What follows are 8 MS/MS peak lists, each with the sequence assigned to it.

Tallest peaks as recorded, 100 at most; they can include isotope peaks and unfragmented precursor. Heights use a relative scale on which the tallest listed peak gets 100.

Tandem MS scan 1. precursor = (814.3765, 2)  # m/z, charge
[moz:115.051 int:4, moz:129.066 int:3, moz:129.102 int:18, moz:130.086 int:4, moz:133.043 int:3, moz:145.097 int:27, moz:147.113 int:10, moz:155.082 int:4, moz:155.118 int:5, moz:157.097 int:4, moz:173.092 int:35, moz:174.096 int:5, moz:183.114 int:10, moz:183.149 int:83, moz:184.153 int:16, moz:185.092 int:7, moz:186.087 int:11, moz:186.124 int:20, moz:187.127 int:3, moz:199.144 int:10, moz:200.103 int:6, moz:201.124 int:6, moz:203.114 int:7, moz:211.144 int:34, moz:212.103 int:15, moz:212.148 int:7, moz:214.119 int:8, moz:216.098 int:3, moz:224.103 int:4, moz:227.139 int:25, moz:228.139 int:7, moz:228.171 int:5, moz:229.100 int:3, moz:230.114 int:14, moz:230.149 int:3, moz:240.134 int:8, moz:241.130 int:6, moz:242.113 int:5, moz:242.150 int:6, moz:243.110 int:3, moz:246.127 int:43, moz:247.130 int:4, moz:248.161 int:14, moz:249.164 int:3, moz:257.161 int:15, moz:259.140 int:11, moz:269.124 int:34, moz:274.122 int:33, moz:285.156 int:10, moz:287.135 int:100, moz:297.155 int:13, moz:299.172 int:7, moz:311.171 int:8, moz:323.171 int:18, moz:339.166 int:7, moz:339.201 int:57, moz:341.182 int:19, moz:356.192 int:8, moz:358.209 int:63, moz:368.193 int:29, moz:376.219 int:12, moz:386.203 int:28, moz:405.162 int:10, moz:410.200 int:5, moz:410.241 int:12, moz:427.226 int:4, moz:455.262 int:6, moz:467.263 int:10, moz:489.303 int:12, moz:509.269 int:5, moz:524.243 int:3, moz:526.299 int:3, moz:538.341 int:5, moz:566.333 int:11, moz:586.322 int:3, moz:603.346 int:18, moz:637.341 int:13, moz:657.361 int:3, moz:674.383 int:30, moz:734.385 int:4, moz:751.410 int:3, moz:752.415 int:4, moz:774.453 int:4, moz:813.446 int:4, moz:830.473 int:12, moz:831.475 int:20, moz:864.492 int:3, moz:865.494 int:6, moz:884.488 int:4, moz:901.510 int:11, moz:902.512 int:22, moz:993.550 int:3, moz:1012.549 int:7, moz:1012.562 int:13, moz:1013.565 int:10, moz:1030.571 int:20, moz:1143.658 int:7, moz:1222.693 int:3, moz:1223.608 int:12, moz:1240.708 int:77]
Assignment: C[Carbamidomethyl]LMPLGGNETTSGYK
Reliability: very likely
Runners-up: n/a
Peaks accounted for:
147.113: y1
274.122: b2
405.162: b3
129.102: y1-H2O
130.086: y1-NH3
133.043: a1
246.127: a2
247.130: a2 13C

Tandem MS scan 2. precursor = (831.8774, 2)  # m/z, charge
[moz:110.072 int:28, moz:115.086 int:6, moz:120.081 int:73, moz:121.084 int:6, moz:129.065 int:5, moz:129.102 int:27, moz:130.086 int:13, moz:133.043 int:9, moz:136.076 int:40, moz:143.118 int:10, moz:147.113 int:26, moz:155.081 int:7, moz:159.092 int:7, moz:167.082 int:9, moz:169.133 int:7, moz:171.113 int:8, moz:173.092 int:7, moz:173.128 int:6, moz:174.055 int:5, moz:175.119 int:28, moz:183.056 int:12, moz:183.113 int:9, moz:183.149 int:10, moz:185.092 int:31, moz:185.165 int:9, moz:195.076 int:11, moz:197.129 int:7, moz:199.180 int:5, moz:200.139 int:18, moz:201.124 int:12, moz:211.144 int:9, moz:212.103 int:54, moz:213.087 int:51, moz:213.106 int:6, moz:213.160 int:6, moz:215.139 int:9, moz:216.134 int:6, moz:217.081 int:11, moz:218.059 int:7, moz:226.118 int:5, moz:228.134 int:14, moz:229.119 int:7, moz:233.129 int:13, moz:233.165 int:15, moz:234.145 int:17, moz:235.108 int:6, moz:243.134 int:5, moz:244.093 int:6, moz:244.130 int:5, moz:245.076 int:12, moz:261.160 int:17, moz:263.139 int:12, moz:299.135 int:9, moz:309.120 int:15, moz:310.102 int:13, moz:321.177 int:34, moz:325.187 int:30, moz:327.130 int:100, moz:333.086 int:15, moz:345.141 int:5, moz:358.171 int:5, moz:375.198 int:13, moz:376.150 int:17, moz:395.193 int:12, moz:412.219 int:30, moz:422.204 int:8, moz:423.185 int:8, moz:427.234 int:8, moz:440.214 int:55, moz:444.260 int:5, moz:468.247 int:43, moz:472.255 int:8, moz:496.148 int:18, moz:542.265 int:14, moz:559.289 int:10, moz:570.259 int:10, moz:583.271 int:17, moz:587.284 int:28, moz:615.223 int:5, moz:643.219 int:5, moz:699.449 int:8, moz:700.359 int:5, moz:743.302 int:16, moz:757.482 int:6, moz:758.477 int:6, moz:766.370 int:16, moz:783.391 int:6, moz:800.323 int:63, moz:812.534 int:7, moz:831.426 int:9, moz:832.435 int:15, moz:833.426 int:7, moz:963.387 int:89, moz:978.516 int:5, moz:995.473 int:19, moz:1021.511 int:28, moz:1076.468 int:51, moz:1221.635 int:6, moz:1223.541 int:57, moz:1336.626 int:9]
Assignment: DPNLFIYGC[Carbamidomethyl]DFSSK
Reliability: near certain
Runners-up: n/a
Peaks accounted for:
147.113: y1
234.145: y2
321.177: y3
468.247: y4
583.271: y5
743.302: y6
800.323: y7
963.387: y8
1076.468: y9
1223.541: y10
1336.626: y11
213.087: b2
327.130: b3
440.214: b4
587.284: b5
129.102: y1-H2O
130.086: y1-NH3
216.134: y2-H2O
195.076: b2-H2O
309.120: b3-H2O
310.102: b3-NH3
422.204: b4-H2O
423.185: b4-NH3
570.259: b5-NH3
185.092: a2
299.135: a3
412.219: a4
559.289: a5
200.139: NL-CO internal
212.103: PN internal
218.059: GC[Carbamidomethyl] internal
228.134: NL internal
233.165: LF-CO internal
235.108: FS internal
261.160: LF internal
325.187: PNL internal
333.086: GC[Carbamidomethyl]D internal
472.255: PNLF internal
496.148: YGC[Carbamidomethyl]D internal
120.081: immonium F
133.043: immonium C(cam)
136.076: immonium Y
121.084: immonium F 13C
213.106: PN internal 13C

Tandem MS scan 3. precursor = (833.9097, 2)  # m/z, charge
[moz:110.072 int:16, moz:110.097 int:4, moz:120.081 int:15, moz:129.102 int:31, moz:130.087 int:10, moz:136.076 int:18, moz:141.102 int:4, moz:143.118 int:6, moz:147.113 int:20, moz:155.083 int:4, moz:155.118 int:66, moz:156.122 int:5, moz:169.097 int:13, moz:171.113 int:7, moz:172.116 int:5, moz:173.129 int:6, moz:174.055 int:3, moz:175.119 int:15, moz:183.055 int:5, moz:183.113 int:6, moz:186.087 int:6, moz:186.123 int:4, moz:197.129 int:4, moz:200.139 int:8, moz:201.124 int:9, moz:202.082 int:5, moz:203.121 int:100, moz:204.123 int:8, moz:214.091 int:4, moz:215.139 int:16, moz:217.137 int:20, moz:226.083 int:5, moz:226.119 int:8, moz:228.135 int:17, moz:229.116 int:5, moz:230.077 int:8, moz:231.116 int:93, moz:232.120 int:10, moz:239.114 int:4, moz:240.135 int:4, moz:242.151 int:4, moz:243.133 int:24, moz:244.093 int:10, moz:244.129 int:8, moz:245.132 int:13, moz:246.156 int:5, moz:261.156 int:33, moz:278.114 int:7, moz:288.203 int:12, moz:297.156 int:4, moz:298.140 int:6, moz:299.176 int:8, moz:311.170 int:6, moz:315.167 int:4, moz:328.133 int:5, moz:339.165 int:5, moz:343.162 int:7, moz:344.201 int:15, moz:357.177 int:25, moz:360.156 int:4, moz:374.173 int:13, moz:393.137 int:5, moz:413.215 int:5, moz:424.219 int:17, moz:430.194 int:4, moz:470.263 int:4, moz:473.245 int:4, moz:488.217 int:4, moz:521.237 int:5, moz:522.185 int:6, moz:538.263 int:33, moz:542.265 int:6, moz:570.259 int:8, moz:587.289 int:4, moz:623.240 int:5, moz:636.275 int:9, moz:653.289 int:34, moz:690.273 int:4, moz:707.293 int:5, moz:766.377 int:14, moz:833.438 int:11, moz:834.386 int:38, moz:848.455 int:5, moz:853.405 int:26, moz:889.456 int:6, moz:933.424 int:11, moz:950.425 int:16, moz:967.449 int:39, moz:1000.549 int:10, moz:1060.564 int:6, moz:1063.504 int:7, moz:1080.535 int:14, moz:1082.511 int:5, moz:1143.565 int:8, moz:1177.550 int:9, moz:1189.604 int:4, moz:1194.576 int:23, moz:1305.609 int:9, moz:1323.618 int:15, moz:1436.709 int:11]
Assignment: VMLENLNSIDNYNK
Reliability: near certain
Runners-up: n/a
Peaks accounted for:
147.113: y1
261.156: y2
424.219: y3
538.263: y4
653.289: y5
766.377: y6
853.405: y7
967.449: y8
1080.535: y9
1194.576: y10
1323.618: y11
1436.709: y12
231.116: b2
344.201: b3
473.245: b4
587.289: b5
129.102: y1-H2O
130.087: y1-NH3
244.129: y2-NH3
521.237: y4-NH3
950.425: y8-NH3
1063.504: y9-NH3
1177.550: y10-NH3
1305.609: y11-H2O
570.259: b5-NH3
203.121: a2
173.129: SI-CO internal
183.113: SI-H2O internal
200.139: NL-CO internal
201.124: SI internal
202.082: NS internal
215.139: LE-CO internal
217.137: ML-CO internal
226.083: EN-H2O internal
228.135: NL internal
229.116: ID internal
230.077: DN internal
243.133: LE internal
244.093: EN internal
245.132: ML internal
278.114: NY internal
297.156: LNS-H2O internal
315.167: LNS internal
339.165: LEN-H2O internal
343.162: IDN internal
357.177: LEN internal
374.173: MLE internal
430.194: NSID internal
470.263: LENL internal
488.217: MLEN internal
136.076: immonium Y
204.123: a2 13C
232.120: b2 13C

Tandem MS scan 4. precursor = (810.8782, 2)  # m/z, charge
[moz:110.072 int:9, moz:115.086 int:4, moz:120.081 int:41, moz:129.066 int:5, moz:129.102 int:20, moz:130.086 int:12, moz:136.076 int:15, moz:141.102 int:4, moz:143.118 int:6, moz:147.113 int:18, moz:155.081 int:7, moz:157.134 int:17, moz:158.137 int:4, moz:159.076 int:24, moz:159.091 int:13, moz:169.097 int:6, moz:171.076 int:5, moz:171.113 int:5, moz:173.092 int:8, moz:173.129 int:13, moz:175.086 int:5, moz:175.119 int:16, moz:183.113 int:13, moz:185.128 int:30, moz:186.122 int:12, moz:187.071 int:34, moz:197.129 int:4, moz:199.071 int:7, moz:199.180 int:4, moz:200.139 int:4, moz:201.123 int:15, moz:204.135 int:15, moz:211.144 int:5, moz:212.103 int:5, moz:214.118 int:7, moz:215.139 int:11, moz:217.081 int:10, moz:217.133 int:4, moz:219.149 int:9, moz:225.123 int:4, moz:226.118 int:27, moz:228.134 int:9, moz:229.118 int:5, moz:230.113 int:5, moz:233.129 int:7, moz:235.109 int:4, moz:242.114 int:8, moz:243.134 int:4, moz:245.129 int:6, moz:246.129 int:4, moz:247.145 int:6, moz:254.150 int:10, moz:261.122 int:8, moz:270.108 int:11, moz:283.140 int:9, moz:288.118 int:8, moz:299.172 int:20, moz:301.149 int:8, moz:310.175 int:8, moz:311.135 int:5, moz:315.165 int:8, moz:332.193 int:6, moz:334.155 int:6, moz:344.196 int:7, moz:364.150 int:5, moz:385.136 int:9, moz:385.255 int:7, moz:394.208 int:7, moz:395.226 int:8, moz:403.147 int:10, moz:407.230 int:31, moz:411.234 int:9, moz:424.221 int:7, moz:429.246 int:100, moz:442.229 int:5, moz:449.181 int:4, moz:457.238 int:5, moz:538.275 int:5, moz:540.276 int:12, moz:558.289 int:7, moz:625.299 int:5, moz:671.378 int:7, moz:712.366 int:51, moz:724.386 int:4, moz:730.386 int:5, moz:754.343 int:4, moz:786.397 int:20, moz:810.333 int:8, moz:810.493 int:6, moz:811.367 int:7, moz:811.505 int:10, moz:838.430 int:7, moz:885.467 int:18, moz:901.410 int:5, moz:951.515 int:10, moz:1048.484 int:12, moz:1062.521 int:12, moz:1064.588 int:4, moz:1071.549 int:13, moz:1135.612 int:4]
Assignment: DATDFWVDLEPQGK
Reliability: near certain
Runners-up: n/a
Peaks accounted for:
147.113: y1
204.135: y2
332.193: y3
429.246: y4
558.289: y5
671.378: y6
786.397: y7
885.467: y8
1071.549: y9
187.071: b2
288.118: b3
403.147: b4
129.102: y1-H2O
130.086: y1-NH3
186.122: y2-H2O
315.165: y3-NH3
411.234: y4-H2O
540.276: y5-H2O
270.108: b3-H2O
385.136: b4-H2O
159.076: a2
283.140: PQG internal
364.150: TDF internal
449.181: DFW internal
120.081: immonium F
159.091: immonium W

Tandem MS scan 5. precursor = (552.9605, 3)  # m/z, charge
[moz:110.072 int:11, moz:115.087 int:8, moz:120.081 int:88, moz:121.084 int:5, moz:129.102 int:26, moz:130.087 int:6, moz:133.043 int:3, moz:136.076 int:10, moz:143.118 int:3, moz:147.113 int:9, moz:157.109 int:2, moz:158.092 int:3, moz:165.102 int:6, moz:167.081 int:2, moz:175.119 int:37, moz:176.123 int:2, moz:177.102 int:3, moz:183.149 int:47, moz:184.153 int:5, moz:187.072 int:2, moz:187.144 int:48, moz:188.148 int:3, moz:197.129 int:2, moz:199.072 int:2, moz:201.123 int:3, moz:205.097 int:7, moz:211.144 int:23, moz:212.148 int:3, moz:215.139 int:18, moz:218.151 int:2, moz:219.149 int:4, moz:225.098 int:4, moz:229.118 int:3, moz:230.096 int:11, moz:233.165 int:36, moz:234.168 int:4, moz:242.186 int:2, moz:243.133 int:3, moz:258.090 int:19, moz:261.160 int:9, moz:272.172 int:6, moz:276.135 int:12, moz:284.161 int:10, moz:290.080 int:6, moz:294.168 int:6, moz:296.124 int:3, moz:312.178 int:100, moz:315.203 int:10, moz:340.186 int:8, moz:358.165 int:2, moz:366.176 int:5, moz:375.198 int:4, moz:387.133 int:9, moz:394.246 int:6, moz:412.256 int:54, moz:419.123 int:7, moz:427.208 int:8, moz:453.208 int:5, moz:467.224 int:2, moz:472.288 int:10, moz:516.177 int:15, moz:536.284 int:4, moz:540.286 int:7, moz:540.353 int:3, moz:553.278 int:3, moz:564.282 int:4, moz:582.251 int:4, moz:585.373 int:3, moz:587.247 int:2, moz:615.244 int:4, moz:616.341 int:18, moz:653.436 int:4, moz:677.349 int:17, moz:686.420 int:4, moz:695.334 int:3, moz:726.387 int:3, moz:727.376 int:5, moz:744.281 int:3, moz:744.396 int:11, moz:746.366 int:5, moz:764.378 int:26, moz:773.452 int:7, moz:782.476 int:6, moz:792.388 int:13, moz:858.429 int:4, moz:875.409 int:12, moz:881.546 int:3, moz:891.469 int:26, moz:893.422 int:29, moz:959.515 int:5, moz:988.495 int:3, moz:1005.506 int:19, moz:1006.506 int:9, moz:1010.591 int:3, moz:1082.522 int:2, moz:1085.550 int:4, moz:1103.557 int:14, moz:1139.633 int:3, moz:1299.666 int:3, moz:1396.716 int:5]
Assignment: IFPC[Carbamidomethyl]EEVELKPPAK
Reliability: near certain
Runners-up: n/a
Peaks accounted for:
147.113: y1
218.151: y2
315.203: y3
412.256: y4
540.353: y5
653.436: y6
782.476: y7
881.546: y8
1010.591: y9
1139.633: y10
1299.666: y11
1396.716: y12
261.160: b2
129.102: y1-H2O
130.087: y1-NH3
201.123: y2-NH3
394.246: y4-H2O
233.165: a2
387.133: PC[Carbamidomethyl]E internal
419.123: C[Carbamidomethyl]EE internal
516.177: PC[Carbamidomethyl]EE internal
615.244: PC[Carbamidomethyl]EEV internal
120.081: immonium F
133.043: immonium C(cam)
121.084: immonium F 13C
234.168: a2 13C

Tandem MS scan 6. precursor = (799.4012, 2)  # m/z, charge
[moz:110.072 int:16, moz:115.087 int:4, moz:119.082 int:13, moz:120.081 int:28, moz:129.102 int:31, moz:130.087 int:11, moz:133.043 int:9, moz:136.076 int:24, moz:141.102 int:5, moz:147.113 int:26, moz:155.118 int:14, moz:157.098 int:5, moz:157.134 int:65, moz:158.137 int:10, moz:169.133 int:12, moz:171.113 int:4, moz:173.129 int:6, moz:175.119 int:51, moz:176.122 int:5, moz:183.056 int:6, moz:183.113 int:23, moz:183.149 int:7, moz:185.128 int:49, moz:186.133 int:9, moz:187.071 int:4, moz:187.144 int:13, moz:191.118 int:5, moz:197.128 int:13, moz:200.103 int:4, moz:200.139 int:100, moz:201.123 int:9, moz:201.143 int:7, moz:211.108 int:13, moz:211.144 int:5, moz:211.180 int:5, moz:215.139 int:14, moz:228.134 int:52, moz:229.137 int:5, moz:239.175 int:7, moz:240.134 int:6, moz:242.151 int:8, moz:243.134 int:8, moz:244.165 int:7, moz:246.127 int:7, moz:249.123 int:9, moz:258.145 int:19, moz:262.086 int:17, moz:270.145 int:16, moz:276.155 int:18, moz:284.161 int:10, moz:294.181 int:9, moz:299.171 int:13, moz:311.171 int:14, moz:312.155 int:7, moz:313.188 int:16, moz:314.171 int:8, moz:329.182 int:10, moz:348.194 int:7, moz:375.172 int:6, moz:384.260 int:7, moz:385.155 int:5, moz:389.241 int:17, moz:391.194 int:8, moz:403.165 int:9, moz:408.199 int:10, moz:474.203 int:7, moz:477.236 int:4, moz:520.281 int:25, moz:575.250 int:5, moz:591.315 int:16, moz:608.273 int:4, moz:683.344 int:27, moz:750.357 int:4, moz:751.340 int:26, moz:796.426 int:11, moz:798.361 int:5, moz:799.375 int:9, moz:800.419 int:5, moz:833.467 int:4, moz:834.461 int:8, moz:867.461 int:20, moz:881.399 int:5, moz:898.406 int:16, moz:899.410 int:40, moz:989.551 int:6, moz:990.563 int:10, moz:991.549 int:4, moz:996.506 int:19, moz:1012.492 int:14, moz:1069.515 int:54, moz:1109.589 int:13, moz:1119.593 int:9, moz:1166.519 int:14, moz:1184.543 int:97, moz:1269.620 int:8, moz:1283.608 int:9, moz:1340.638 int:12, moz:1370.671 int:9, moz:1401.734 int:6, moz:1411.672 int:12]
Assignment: NLTC[Carbamidomethyl]LEALYMLEK
Reliability: near certain
Runners-up: n/a
Peaks accounted for:
147.113: y1
276.155: y2
389.241: y3
520.281: y4
683.344: y5
796.426: y6
867.461: y7
996.506: y8
1109.589: y9
1269.620: y10
1370.671: y11
228.134: b2
329.182: b3
129.102: y1-H2O
130.087: y1-NH3
258.145: y2-H2O
211.108: b2-NH3
311.171: b3-H2O
312.155: b3-NH3
200.139: a2
314.171: LEA internal
348.194: ALY internal
375.172: LTC[Carbamidomethyl] internal
385.155: C[Carbamidomethyl]LE-H2O internal
403.165: C[Carbamidomethyl]LE internal
474.203: C[Carbamidomethyl]LEA internal
477.236: EALY internal
133.043: immonium C(cam)
136.076: immonium Y
201.143: a2 13C
229.137: b2 13C

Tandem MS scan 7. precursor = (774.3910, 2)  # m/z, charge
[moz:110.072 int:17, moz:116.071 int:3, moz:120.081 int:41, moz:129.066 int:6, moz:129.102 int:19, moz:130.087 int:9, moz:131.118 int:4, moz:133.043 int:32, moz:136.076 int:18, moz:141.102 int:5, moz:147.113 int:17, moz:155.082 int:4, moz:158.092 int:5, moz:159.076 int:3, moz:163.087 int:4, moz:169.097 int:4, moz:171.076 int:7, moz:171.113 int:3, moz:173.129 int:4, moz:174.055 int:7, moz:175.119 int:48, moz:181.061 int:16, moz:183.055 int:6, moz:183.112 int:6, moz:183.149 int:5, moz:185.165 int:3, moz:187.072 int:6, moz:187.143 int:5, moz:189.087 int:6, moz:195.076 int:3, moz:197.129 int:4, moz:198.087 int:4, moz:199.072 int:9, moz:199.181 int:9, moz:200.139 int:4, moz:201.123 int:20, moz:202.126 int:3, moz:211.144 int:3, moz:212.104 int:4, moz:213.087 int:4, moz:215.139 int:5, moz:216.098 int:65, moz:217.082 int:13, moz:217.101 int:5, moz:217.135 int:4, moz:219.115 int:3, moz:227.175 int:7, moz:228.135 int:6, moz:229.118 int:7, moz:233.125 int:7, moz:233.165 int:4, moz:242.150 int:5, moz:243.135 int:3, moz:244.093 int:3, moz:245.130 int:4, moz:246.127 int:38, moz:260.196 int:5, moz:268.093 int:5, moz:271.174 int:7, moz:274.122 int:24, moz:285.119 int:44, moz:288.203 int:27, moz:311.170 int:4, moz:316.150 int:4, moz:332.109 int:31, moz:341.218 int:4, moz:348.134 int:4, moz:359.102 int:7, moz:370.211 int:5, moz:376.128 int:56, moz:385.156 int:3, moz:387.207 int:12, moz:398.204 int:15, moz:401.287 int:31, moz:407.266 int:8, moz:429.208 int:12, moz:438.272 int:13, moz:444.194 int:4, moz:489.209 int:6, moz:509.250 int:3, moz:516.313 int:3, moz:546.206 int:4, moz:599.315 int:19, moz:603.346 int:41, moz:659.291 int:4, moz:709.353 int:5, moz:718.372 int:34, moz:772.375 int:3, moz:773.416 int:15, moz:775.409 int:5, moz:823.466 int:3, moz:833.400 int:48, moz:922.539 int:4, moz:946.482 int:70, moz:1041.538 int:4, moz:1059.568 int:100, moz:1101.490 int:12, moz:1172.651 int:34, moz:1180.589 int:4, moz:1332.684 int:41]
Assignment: SQC[Carbamidomethyl]ILLDDSDLLR
Reliability: near certain
Runners-up: n/a
Peaks accounted for:
175.119: y1
288.203: y2
401.287: y3
516.313: y4
603.346: y5
718.372: y6
833.400: y7
946.482: y8
1059.568: y9
1172.651: y10
1332.684: y11
216.098: b2
376.128: b3
489.209: b4
158.092: y1-NH3
271.174: y2-NH3
198.087: b2-H2O
199.072: b2-NH3
359.102: b3-NH3
348.134: a3
199.181: IL-CO internal
201.123: LD-CO internal
227.175: IL internal
229.118: LD internal
246.127: C[Carbamidomethyl]I-CO internal
274.122: C[Carbamidomethyl]I internal
316.150: SDL internal
387.207: C[Carbamidomethyl]IL internal
133.043: immonium C(cam)
202.126: LD-CO internal 13C
217.101: b2 13C

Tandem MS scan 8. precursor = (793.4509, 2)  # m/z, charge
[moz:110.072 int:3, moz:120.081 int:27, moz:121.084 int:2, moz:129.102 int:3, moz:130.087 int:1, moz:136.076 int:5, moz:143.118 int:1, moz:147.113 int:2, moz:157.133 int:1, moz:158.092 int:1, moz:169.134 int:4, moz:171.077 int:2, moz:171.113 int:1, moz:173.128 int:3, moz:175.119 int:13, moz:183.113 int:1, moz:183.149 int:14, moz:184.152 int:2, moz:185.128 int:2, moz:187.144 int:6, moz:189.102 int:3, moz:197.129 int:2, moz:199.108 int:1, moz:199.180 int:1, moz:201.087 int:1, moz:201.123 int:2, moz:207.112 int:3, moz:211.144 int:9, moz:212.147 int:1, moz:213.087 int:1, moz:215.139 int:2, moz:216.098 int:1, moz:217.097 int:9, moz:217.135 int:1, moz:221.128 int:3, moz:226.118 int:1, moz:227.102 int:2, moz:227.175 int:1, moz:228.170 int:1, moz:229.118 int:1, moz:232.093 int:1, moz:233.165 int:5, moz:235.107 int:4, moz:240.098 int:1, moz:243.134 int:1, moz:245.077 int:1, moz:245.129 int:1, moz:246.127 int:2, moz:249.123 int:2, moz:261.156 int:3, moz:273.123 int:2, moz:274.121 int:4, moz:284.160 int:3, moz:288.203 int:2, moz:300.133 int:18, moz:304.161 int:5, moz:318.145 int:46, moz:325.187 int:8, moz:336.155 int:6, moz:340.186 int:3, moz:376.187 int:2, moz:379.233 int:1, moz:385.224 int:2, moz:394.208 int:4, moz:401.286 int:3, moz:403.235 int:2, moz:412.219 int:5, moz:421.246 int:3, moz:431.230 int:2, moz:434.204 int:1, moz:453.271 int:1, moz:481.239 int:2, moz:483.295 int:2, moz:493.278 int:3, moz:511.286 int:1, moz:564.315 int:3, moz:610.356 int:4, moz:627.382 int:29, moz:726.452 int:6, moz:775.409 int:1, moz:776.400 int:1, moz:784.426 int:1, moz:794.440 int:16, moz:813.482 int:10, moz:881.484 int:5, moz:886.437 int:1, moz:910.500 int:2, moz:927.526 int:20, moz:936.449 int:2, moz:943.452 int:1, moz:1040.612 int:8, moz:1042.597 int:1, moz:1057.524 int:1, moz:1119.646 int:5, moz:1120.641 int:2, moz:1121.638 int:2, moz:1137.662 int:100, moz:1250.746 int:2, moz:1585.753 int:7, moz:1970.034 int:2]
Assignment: FSTLPLNSVPEILR
Reliability: near certain
Runners-up: n/a
Peaks accounted for:
175.119: y1
288.203: y2
401.286: y3
627.382: y5
726.452: y6
813.482: y7
927.526: y8
1040.612: y9
1137.662: y10
1250.746: y11
235.107: b2
336.155: b3
158.092: y1-NH3
610.356: y5-NH3
910.500: y8-NH3
1119.646: y10-H2O
217.097: b2-H2O
318.145: b3-H2O
431.230: b4-H2O
207.112: a2
169.134: VP-CO internal
183.149: LP-CO internal
187.144: TL-CO internal
197.129: VP internal
199.108: PE-CO internal
199.180: IL-CO internal
211.144: LP internal
215.139: TL internal
227.102: PE internal
227.175: IL internal
243.134: EI internal
284.160: SVP internal
325.187: PLN internal
340.186: PEI internal
412.219: PLNS internal
453.271: PEIL internal
511.286: PLNSV internal
120.081: immonium F
121.084: immonium F 13C
184.152: LP-CO internal 13C
212.147: LP internal 13C
1120.641: y10-H2O 13C
1121.638: y10-H2O 13C2

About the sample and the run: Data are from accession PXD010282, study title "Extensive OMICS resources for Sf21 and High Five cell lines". The study's record names Spodoptera frugiperda and Trichoplusia ni. Digested with trypsin. Where isotope peaks gave a fragment's charge, it was converted to its singly charged m/z.